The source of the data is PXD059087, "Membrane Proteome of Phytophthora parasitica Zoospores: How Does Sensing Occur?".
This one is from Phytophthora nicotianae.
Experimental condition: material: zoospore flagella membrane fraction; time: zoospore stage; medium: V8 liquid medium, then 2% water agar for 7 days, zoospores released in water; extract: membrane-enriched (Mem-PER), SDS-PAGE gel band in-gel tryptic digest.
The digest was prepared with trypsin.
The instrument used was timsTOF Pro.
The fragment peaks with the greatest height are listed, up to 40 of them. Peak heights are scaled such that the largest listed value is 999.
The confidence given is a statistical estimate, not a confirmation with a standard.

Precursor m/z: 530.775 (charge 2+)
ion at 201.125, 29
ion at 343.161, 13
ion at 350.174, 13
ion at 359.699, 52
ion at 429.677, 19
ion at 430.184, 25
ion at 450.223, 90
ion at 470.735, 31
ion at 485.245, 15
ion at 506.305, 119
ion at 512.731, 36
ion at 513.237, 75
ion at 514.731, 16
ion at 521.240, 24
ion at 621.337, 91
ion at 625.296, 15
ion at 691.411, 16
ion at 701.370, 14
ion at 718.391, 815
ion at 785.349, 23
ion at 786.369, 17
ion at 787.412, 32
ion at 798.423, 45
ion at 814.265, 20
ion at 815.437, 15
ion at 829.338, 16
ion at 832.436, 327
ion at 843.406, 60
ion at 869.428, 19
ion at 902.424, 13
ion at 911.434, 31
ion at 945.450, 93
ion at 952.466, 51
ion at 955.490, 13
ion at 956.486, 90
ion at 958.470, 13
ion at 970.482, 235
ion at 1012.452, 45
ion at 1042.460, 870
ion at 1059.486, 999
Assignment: DLNPDFLAR
Chance of being right: 0.98
Modified residues: none
Chemical formula: C47H73N13O15
Intensity explained: 32%
Protein's organism: Phytophthora nicotianae
Neutral mass: 1059.535 Da
Peak labels:
y6: 718.391
y7: 832.436
y4: 506.305
y5: 621.337
y6^2: 359.699
a2: 201.125
y6-NH3: 701.370
b3: 343.161